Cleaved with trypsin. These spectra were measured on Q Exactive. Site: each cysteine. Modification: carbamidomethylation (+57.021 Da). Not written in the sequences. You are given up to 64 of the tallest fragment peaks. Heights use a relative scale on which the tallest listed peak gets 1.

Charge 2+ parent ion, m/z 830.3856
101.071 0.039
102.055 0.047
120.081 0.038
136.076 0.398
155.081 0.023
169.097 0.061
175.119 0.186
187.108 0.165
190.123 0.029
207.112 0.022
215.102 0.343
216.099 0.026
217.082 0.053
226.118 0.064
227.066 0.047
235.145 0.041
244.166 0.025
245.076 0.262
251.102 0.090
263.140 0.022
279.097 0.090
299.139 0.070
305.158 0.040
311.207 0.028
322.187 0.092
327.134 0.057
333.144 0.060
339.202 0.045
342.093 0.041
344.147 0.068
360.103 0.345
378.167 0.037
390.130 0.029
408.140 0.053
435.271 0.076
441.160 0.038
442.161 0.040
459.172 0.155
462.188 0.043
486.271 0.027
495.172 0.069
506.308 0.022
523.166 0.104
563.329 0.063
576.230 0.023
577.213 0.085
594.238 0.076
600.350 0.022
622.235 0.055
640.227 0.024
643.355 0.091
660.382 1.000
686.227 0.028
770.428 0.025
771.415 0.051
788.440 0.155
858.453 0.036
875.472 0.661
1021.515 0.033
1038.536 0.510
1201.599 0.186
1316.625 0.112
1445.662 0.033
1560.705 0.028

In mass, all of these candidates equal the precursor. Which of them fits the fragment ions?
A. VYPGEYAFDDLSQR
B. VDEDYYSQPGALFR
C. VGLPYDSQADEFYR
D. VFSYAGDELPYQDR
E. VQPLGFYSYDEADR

(B)
Matching the b and y ions to the spectrum gives 3 for A, 17 for B, 2 for C, 2 for D and 2 for E.

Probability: 0.99
Assigned peaks: immonium Q = 101.071; immonium E = 102.055; immonium F = 120.081; immonium Y = 136.076; internal PG = 155.081; y1 = 175.119; a2 = 187.108; b2 = 215.102; internal SQ = 216.099; internal DE-CO = 217.082; internal QP = 226.118; internal DE-H2O = 227.066; internal DE = 245.076; internal YS = 251.102; internal DY = 279.097; internal YY-CO = 299.139; y2-NH3 = 305.158; y2 = 322.187; internal YY = 327.134; internal PGAL = 339.202; internal DED-H2O = 342.093; b3 = 344.147; internal DED = 360.103; internal EDY-H2O = 390.130; internal EDY = 408.140; y3 = 435.271; b4-H2O = 441.160; internal DYY = 442.161; b4 = 459.172; internal PGALF = 486.271; y4 = 506.308; internal DEDY = 523.166; y5 = 563.329; a5 = 594.238; b5 = 622.235; y6-NH3 = 643.355; y6 = 660.382; y7-NH3 = 771.415; y7 = 788.440; y8-NH3 = 858.453; y8 = 875.472; y9-NH3 = 1021.515; y9 = 1038.536; y10 = 1201.599; y11 = 1316.625; y12 = 1445.662; y13 = 1560.705